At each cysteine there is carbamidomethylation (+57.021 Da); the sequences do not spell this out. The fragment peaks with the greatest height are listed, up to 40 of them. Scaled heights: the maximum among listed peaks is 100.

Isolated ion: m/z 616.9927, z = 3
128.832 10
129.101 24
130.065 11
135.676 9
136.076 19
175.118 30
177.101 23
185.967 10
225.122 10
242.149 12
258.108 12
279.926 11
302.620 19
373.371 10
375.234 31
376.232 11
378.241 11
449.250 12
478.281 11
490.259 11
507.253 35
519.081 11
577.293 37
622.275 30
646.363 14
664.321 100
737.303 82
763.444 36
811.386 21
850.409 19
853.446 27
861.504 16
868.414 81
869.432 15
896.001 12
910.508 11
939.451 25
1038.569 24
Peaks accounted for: y1+ +R = 175.118; y3+ +SL = 375.234; y4+ +D = 490.259; y5+ +S = 577.293; y6+ +S = 664.321; y7+ +F = 811.386; y8+ +G = 868.414; y9+ +A = 939.451; b3+ +IGA = 242.149; b8+ = 763.444; b9+ +F = 910.508; b11+ +AG = 1038.569; y8-H2O+ = 850.409; b7-H2O+ = 646.363
Peptide matches:
1. IGAVHSVVFAGFSSDSLR, probability 99%
Mods: none
Formula: C83H129N23O25
Calculated mass: 1847.9530 Da
Share of listed intensity explained: 51%
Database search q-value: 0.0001
Protein: Acetyl-coenzyme A synthetase (ASPBRDRAFT_43884, A0A1L9UH34)
Stretches of unproven order: I1-A3, V4-V8, S16-L17

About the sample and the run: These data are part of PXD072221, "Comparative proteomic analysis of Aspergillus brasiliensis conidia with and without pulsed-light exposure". Sample species: Aspergillus brasiliensis CBS 101740. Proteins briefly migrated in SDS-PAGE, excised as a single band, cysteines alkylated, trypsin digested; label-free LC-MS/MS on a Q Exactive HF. Recorded for this sample: strain: CBS 101740; material: conidia; treatment: pulsed light; dose: 1.24 J/cm2. Digestion enzyme: trypsin. Instrument = Q Exactive HF.